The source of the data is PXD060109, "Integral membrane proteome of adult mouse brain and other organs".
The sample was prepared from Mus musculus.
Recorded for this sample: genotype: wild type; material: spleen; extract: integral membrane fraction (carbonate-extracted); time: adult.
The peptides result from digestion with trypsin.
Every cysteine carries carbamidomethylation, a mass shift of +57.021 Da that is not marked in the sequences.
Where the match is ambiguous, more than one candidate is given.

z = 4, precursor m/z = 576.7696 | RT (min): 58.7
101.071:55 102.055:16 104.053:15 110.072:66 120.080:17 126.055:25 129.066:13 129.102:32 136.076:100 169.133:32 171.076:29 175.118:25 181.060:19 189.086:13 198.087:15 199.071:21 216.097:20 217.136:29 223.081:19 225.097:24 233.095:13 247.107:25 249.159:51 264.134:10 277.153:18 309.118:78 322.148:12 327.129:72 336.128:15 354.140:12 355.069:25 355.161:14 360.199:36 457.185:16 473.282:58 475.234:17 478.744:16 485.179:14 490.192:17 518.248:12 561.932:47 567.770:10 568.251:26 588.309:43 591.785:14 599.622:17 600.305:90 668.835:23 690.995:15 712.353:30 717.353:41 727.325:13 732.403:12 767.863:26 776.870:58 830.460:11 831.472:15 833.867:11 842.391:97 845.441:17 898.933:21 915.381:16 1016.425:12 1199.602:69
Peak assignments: 136.08 immonium Y; 842.39 y14++; 600.31 y10++; 327.13 b3-H2O; 1199.60 y10; 110.07 immonium H; 776.87 y13++; 473.28 y4; 101.07 immonium Q; 249.16 internal YL-CO; 561.93 y14+++; 588.31 y5; 717.35 y6; 360.20 y3; 712.35 y12++; 767.86 y13-H2O++; 175.12 y1; 225.10 internal SH; 668.84 y11++; 199.07 b2-H2O; 898.93 y15++; 216.10 internal SQ; 277.15 internal YL; 845.44 y7; 490.19 b4-H2O; 475.23 y12+++; 599.62 y15+++; 102.06 a1; 478.74 y8-NH3++; 198.09 internal SQ-H2O; 104.05 immonium M; 336.13 internal ESH-H2O; 355.16 internal PEQ; 591.79 y10-NH3++; 485.18 internal MESH; 727.33 internal PEQKED; 189.09 a2; 354.14 internal ESH; 322.15 internal SHP; 518.25 y13+++
Interpretation: ESQYLMESHPEQKEDIGQR
Estimated confidence: secure, 99%
Elemental formula: C96H150N28O36S | Monoisotopic mass: 2303.0488 Da | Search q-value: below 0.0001 | From protein: Spectrin beta chain, erythrocytic (Sptb, P15508) | Taxon: Mus musculus | Order not fixed by the main ion series: E1-Y4, P10-Q12, G17-Q18